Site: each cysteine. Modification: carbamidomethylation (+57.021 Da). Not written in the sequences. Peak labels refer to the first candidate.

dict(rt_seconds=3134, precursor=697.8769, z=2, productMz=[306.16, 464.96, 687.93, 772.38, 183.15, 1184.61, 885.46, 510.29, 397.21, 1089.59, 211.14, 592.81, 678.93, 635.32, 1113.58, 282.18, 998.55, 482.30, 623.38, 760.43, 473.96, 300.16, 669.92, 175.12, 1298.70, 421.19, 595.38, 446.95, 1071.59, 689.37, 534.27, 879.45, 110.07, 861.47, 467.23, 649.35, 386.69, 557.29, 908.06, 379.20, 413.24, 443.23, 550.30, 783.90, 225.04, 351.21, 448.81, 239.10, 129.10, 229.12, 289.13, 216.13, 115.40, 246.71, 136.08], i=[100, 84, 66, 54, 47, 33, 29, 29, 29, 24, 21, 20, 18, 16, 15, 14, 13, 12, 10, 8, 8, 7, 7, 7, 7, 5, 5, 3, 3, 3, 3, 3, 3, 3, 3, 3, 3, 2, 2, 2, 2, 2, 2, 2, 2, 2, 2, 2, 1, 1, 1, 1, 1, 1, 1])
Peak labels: 110.07 = Imm-H, 175.12 = y1, 183.15 = a2, 211.14 = b2, 229.12 = internal DL, 282.18 = b3, 289.13 = y2-NH3, 300.16 = internal IAD, 306.16 = y2, 379.20 = b4-H2O, 386.69 = y6^2, 397.21 = b4, 413.24 = internal IADL, 421.19 = y3, 443.23 = y7^2, 467.23 = internal HTID, 482.30 = a5, 510.29 = b5, 534.27 = y4, 557.29 = y9^2, 592.81 = y10^2, 595.38 = a6, 623.38 = b6, 635.32 = y5, 649.35 = y11^2, 689.37 = p-NH3^2, 760.43 = b7, 772.38 = y6, 885.46 = y7, 998.55 = y8, 1071.59 = b10-H2O, 1089.59 = b10, 1113.58 = y9, 1184.61 = y10
Best match: PIADLIHTIDMR
Estimated confidence: 99%
Alternatives: none
Chemical formula: C61H103N17O18S
Calculated monoisotopic mass: 1393.7388 Da
Mass error: +0.3 ppm
Intensity explained: 71%
Bonds covered: 11 of 11
Source protein: Dual specificity protein phosphatase 21 (DUSP21, Q9H596)
Residues: 87-98
Taxon: Homo sapiens
Neutral mass: 1393.739 Da
Order not shown by the fragments: none

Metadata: Taxon: Homo sapiens. The technique used to fragment the peptides was HCD.